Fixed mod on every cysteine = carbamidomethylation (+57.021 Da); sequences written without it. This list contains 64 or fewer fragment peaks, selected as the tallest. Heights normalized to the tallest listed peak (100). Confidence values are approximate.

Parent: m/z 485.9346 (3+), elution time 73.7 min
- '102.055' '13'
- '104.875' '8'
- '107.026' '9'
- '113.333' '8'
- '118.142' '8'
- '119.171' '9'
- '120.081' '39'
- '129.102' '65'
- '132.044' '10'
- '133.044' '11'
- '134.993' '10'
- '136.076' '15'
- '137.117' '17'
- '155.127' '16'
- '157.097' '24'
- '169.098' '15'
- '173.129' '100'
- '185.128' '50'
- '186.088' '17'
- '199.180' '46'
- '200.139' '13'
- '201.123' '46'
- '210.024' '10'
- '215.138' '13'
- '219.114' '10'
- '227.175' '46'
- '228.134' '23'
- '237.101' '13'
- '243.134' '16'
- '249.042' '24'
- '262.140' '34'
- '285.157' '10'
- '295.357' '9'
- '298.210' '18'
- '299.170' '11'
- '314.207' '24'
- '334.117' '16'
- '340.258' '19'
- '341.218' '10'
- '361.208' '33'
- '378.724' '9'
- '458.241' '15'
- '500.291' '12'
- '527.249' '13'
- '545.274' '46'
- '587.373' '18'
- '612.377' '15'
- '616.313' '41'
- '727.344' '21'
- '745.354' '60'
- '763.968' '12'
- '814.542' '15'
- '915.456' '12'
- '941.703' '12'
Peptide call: SLLINAVEASCIR(+10.01) 0.99
Mods: a heavy SILAC label on R13
Elemental formula: C55[13C]6H108N14[15N]4O20S
Theoretical neutral mass: 1454.7791 Da
Mass error: +2.0 ppm
Share of listed intensity explained: 44%
Cleavages seen: 10 of 12
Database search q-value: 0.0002
Stretches of unproven order: S1-L2, I4-N5
Labelled peaks: 173.129 a2 | 745.354 y6 | 185.128 y1 | 545.274 y4 | 201.123 b2 | 616.313 y5 | 314.207 b3 | 727.344 y6-H2O | 340.258 internal LLI | 298.210 y2 | 612.377 b6 | 458.241 y3 | 102.055 imm(E) | 915.456 y8 | 133.044 imm(C(cam)) | 299.170 internal INA | 285.157 internal NAV | 341.218 internal LIN

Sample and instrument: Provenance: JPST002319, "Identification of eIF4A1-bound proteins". Source organism: Homo sapiens. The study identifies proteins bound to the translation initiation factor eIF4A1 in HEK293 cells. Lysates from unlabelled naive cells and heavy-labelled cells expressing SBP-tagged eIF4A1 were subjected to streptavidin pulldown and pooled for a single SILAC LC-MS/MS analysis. Sample conditions: strain: HEK293; material: cells; extract: streptavidin pulldown; silac mix: light naive cells vs heavy SBP-tagged eIF4A1-expressing cells. Proteolytic enzyme: trypsin. For these measurements the instrument was Q Exactive.